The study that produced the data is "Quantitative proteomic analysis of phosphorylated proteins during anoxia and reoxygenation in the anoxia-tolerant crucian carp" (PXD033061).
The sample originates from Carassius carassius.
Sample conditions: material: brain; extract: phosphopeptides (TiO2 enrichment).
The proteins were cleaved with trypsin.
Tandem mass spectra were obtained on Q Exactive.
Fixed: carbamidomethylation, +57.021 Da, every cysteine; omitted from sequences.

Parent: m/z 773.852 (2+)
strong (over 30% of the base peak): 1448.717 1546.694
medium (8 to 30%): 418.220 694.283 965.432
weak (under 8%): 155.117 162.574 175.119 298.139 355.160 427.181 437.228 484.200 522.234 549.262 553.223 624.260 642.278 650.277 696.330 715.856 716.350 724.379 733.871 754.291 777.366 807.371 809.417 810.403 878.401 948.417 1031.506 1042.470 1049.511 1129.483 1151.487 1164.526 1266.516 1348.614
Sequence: KRS(ph)FGNPFDWGR (good, 90%)
PTMs: phosphorylation on S3 | Observed mass: 1545.689 Da | Order not shown by the fragments: K1-N6, P7-D9, W10-G11
Fragment annotation: 175.119 (y1); 418.220 (y3); 777.366 (y6); 1031.506 (b9-H3PO4); 1129.483 (b9); 1164.526 (y10-H3PO4); 1546.694 (p)